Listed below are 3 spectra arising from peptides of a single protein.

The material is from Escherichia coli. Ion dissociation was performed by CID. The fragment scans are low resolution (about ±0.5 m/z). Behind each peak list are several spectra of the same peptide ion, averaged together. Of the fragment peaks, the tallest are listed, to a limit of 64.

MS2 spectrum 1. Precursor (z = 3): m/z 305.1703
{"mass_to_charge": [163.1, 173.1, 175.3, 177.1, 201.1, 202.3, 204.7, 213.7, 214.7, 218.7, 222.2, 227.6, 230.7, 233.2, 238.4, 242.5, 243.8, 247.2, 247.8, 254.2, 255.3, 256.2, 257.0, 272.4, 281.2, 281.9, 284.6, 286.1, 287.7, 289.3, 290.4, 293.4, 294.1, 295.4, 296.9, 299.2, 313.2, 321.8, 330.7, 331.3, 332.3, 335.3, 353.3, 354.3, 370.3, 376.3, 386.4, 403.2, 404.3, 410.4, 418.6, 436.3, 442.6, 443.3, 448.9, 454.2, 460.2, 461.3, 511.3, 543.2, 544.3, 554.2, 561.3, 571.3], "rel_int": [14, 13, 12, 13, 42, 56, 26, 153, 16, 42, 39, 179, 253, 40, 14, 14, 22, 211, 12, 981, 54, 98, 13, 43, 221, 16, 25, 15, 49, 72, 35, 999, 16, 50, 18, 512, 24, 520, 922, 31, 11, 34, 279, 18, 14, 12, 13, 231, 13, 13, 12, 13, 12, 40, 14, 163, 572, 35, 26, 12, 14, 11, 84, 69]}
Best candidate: RPVTGNNR [99%]
Interpreted peaks:
254.2	b2
330.7	y6++
460.2	y4
321.8	y6-H2O++
299.2	prec-H2O+++
353.3	b3
230.7	y4++
403.2	y3
281.2	y5++
247.2	b5-H2O++
227.6	b4++
454.2	b4
256.2	b5++
561.3	y5
289.3	y2
461.3	y4 isotope
335.3	b3-H2O
511.3	b5
313.2	b6++
354.3	b3 isotope
404.3	y3 isotope

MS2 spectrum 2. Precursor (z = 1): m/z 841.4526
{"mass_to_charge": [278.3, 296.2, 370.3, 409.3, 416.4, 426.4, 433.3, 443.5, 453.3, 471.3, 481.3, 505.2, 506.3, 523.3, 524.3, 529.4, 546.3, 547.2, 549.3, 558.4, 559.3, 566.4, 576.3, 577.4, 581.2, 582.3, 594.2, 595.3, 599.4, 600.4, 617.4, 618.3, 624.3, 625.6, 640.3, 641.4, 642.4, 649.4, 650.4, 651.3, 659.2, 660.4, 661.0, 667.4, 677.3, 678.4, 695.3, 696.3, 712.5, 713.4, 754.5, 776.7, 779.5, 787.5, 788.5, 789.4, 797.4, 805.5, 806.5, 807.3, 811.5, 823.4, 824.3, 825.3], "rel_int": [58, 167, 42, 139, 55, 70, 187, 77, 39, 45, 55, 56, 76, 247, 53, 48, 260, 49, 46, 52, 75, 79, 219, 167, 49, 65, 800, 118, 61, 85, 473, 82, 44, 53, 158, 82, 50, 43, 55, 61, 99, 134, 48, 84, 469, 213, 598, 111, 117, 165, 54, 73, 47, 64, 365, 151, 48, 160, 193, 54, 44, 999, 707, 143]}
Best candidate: SHALNATK [99%]
Interpreted peaks:
823.4	prec-H2O
594.2	b6
695.3	b7
617.4	y6
677.3	b7-H2O
546.3	y5
523.3	b5
576.3	b6-H2O
678.4	b7-H2O isotope
433.3	y4
296.2	b3
409.3	b4
595.3	b6 isotope
696.3	b7 isotope
600.4	y6-NH3
667.4	a7
618.3	y6 isotope
524.3	b5 isotope
547.2	y5 isotope

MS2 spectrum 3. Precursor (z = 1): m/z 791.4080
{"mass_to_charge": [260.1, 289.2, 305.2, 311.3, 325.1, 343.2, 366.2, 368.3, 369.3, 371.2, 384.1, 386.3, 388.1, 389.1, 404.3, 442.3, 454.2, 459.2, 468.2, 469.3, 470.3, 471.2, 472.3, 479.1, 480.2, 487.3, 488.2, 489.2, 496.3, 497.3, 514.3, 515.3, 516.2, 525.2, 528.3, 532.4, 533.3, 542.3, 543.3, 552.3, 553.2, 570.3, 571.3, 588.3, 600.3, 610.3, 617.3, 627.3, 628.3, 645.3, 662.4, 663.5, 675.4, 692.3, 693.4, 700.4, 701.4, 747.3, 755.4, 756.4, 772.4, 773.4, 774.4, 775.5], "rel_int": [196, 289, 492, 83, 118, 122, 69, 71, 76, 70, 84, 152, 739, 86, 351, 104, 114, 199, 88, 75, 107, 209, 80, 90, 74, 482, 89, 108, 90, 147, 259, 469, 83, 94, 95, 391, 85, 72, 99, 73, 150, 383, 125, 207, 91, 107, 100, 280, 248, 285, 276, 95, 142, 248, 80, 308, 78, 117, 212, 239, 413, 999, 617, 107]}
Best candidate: VC(cam)QVTGK [99%]
Interpreted peaks:
773.4	prec-H2O
388.1	b3
305.2	y3
487.3	b4
515.3	y5-NH3
532.4	y5
570.3	b5-H2O
404.3	y4
645.3	b6
627.3	b6-H2O
514.3	y5-H2O
692.3	y6
588.3	b5
260.1	b2
386.3	y4-H2O
571.3	b5-H2O isotope
617.3	a6
488.2	b4 isotope
389.1	b3 isotope
533.3	y5 isotope
516.2	y5-NH3 isotope
693.4	y6 isotope

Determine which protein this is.
Large ribosomal subunit protein bL28 (rpmB, P0A7M2).

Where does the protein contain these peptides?
VCQVTGK (4-10), RPVTGNNR (11-18), SHALNATK (19-26).

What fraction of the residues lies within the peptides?
They account for 23 of the protein's 78 residues (29%).